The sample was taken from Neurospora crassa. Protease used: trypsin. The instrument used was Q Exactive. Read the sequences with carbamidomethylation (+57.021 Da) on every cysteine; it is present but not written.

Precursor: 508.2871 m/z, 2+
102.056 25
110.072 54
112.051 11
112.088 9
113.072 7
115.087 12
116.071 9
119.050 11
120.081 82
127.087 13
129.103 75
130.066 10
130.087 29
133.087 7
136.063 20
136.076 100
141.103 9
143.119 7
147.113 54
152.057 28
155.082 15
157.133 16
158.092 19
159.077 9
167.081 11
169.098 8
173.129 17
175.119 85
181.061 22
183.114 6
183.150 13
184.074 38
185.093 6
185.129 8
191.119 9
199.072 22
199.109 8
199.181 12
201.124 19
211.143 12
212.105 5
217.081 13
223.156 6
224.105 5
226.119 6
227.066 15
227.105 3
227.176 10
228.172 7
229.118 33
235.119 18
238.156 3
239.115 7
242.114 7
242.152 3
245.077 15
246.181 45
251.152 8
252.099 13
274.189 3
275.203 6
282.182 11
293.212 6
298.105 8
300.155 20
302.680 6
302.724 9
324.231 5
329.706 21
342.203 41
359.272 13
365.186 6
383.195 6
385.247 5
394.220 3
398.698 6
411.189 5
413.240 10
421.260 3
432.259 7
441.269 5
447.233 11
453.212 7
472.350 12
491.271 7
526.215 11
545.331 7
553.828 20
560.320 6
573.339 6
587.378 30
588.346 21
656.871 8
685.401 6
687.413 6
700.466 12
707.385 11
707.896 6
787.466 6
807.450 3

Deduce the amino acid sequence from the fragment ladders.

Neutral mass 1014.560 Da (precursor m/z 508.2871, 2+).

From a start of water plus a proton (19.018), the y ions read from the C-terminal end:
y1 147.113: +128.095 = K
y2 246.181: +99.068 = V
y4 472.350: +226.169 = perhaps L/I + L/I
y5 587.378: +115.028 = D
y6 700.466: +113.088 = L/I
Between the last y ion and the whole peptide (MH+): 315.10 = a stretch that the mass alone does not identify

What the steps support is <gap 315.10>LD<gap 226.169>VK; they leave the rest open. L = Leu or Ile.

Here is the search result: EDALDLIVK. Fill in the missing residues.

315.10 = EDA (calculated 315.107)
226.169 = LI (calculated 226.168)
Whole peptide: calculated 1014.560 Da, measured 1014.560.

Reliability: confident
Peak annotations: 102.06 [a1] | 129.10 [y1-18] | 130.09 [y1-17] | 147.11 [y1] | 217.08 [a2] | 227.07 [b2-18] | 228.17 [y2-18] | 245.08 [b2] | 246.18 [y2] | 298.11 [b3-18] | 411.19 [b4-18] | 472.35 [y4] | 526.22 [b5-18] | 587.38 [y5] | 700.47 [y6]